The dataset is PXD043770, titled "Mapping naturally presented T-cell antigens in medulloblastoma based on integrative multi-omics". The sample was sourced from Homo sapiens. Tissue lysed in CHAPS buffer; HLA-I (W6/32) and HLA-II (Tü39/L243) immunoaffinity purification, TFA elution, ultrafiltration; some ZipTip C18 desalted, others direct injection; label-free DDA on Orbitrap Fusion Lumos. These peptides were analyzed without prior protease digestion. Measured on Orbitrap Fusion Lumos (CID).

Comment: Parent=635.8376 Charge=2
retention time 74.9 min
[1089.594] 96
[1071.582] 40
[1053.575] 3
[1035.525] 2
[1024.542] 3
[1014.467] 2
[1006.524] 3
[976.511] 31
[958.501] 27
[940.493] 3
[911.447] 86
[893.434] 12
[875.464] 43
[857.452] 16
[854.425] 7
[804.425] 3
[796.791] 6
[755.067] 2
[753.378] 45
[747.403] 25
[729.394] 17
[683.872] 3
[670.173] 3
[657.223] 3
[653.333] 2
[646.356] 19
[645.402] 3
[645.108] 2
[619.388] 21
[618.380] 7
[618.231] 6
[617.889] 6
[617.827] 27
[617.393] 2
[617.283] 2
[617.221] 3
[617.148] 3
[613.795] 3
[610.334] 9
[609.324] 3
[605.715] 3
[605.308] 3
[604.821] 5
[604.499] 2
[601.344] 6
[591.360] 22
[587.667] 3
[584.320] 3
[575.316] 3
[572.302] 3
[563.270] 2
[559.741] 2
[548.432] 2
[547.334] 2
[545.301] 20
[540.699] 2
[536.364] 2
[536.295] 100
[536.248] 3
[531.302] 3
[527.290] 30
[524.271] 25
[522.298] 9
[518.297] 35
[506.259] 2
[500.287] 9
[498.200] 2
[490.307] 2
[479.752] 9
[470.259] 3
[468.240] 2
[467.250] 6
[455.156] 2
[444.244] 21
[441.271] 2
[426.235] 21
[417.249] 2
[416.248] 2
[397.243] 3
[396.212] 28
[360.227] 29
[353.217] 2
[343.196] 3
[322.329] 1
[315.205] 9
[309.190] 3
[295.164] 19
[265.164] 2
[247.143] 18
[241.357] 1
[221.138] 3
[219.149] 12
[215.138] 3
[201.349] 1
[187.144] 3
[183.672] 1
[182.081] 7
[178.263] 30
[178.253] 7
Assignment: VFIGTGATGATLY
Confidence: 0.99
Lower-ranked matches: none
PTMs: none
Theoretical neutral mass: 1269.6605 Da
Mass error: +0.1 ppm
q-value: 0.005
Protein match: Cytochrome c oxidase subunit NDUFA4 (NDUFA4, O00483)
Position in protein: 20-32
Protein's organism: Homo sapiens
Observed mass: 1269.661 Da
Peaks accounted for:
1089.594: b12
911.447: y10
753.378: y8
875.464: b10
1071.582: b12-H2O
518.297: b5
976.511: b11
360.227: b3
396.212: y3
958.501: b11-H2O
747.403: b8
524.271: y5
295.164: y2
646.356: b7
247.143: b2
729.394: b8-H2O
857.452: b10-H2O
219.149: a2
893.434: y10-H2O
500.287: b5-H2O
182.081: y1
854.425: y9
467.250: y4
1006.524: y11-H2O
575.316: b6
804.425: b9
343.196: int(GATL)
187.144: int(TL-CO)
215.138: int(TL)
417.249: b4
506.259: y5-H2O